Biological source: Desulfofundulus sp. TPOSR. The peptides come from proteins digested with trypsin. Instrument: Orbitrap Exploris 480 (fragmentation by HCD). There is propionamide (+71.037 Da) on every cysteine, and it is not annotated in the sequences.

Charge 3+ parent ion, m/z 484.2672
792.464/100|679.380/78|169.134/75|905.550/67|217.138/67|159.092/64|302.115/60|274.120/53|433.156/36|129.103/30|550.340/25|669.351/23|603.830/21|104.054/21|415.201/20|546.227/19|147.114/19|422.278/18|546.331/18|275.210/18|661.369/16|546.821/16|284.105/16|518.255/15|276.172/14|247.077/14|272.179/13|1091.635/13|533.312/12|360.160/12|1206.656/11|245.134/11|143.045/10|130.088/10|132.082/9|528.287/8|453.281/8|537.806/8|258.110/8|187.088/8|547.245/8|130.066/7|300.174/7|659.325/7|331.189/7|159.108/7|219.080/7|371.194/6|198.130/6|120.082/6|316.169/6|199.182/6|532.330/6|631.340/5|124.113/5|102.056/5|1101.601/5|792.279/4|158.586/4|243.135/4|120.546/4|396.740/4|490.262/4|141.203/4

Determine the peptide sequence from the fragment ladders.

Taking the precursor at m/z 484.2672 with its charge of 3+, we get a neutral mass of 1449.780 Da.

From a start of water plus a proton (19.018), the y ions read from the C-terminal end:
y1 147.114: +128.096 = K
y2 275.210: +128.096 = K
y3 422.278: +147.068 = F
y4 550.340: +128.062 = Q
y5 679.380: +129.040 = E
y6 792.464: +113.084 = L/I
y7 905.550: +113.086 = L/I
y8 1091.635: +186.085 = W
y9 1206.656: +115.021 = D
Last y -> MH+ (whole peptide): 244.13 = a mass that would fit F + P, or L/I + M

For the b series, read from the N-terminus and start from a proton (1.007):
b2 245.134: +244.127 = a mass that would fit F + P, or L/I + M
b3 360.160: +115.026 = D
b5 659.325: +299.165 = a mass that would fit L/I + W

The steps fix <244.127>DWLLEQFKK, where a mass stands for residues that they leave open. Mass does not tell L from I, so L stands for either.

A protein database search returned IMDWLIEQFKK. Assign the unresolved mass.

244.127: IM, 244.125 by calculation
Whole peptide: calculated 1449.769 Da, measured 1449.780.

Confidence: 99%
Matched peaks:
m/z 102.056: Imm-E
m/z 104.054: Imm-M
m/z 120.082: Imm-F
m/z 129.103: y1-H2O
m/z 130.088: y1-NH3
m/z 147.114: y1
m/z 159.092: Imm-W
m/z 217.138: a2
m/z 219.080: MD-CO internal
m/z 243.135: IE internal
m/z 245.134: b2
m/z 247.077: MD internal
m/z 258.110: EQ internal
m/z 272.179: WL-CO internal
m/z 274.120: DW-CO internal
m/z 275.210: y2
m/z 276.172: FK internal
m/z 300.174: WL internal
m/z 302.115: DW internal
m/z 331.189: y5-H2O 2+
m/z 360.160: b3
m/z 371.194: IEQ internal
m/z 396.740: y6 2+
m/z 415.201: DWL internal
m/z 422.278: y3
m/z 433.156: MDW internal
m/z 453.281: y7 2+
m/z 528.287: DWLI internal
m/z 532.330: y4-H2O
m/z 533.312: y4-NH3
m/z 537.806: y8-NH3 2+
m/z 550.340: y4
m/z 603.830: y9 2+
m/z 659.325: b5
m/z 661.369: y5-H2O
m/z 669.351: y10 2+
m/z 679.380: y5
m/z 792.464: y6
m/z 905.550: y7
m/z 1091.635: y8
m/z 1206.656: y9